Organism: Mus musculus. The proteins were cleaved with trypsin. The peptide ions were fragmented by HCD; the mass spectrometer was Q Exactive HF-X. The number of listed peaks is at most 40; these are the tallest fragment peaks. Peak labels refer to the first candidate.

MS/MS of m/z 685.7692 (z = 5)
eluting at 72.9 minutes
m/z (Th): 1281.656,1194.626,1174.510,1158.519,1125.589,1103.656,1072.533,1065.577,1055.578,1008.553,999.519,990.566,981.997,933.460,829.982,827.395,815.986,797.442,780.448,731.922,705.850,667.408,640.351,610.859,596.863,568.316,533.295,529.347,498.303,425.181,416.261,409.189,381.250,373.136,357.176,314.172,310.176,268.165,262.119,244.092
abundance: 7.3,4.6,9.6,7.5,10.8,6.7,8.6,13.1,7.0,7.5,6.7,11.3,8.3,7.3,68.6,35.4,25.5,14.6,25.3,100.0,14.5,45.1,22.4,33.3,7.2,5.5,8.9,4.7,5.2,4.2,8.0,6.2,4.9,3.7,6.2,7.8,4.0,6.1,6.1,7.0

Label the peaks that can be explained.
int DQ: 244.092
int LDQ: 357.176
int NEE: 373.136
y3: 416.261
b4: 498.303
y4: 529.347
y9 2+: 533.295
b10 2+: 610.859
b11 2+: 667.408
y12 2+: 705.850
b12 2+: 731.922
y6: 780.448
y14 2+: 827.395
b14 2+: 829.982
y17 2+: 981.997
y8: 1008.553
y9: 1065.577
y10: 1194.626
y11: 1281.656

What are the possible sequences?
IRLDQDRLPIIEPVINEESEGIDHNIQIR
P(correct): 99%

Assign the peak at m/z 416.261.
The peak at m/z 416.261 is assigned to y3, which represents the last 3 residues (QIR), charge 1+.

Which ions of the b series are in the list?
b4, b10, b11, b12 and b14.